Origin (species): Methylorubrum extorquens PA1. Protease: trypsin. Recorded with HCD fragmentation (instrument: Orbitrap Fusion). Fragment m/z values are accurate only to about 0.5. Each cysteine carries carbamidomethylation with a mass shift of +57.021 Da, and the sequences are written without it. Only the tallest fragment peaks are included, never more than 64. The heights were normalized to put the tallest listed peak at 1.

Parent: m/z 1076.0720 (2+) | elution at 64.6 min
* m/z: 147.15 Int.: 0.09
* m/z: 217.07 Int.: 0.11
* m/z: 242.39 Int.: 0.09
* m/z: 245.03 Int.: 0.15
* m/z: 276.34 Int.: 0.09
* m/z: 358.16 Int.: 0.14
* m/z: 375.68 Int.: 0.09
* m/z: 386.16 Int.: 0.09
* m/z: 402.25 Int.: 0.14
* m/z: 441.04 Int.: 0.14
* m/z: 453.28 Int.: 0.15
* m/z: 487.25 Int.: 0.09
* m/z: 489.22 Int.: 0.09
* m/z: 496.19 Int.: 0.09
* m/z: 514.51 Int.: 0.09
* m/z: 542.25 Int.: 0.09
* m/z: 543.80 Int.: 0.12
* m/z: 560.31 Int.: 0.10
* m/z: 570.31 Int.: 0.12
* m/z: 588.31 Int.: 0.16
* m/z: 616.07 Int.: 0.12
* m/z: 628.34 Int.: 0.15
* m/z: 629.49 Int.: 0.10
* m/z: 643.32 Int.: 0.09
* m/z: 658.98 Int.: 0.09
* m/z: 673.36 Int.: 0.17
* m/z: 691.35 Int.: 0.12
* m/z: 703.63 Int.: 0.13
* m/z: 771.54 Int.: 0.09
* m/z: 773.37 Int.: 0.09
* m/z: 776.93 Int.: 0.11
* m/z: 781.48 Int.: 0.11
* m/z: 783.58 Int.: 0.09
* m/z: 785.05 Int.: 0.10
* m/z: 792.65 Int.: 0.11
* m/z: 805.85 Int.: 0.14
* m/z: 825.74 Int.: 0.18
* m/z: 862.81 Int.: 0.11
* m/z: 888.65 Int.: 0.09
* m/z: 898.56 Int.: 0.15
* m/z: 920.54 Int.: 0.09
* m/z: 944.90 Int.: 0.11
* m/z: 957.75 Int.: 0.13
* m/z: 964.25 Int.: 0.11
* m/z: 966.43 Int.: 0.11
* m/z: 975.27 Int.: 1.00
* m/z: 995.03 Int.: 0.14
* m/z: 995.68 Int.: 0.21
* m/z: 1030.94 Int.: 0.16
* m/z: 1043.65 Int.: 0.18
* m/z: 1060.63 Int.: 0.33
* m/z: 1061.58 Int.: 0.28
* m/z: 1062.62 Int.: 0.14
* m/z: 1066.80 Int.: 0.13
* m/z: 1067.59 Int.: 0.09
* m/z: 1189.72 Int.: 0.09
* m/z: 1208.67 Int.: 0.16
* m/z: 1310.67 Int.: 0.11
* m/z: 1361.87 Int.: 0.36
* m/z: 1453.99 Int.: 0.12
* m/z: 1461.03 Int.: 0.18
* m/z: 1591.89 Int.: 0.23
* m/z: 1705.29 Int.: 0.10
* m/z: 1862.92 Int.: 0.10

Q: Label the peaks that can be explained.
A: {"y_1": 147.15, "y_4": 402.25, "y_10": 1060.63, "y_11": 1189.72, "y_13": 1361.87, "y_14": 1461.03, "y_15": 1591.89, "y_18^2+": 975.27, "b_5": 560.31, "b_6": 691.35, "b_17": 1862.92, "y_10-NH3": 1043.65, "b_5-H2O": 542.25, "b_6-H2O": 673.36}

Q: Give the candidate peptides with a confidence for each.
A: TTPFIMVTAESKTENVIAAK
Reliability: 0.99

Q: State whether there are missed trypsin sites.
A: 1 in total, after K12.

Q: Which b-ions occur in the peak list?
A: b5, b6 and b17.

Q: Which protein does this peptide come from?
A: Response regulator (BK022_06525, A0A1S1P7M1), residues 81 to 100.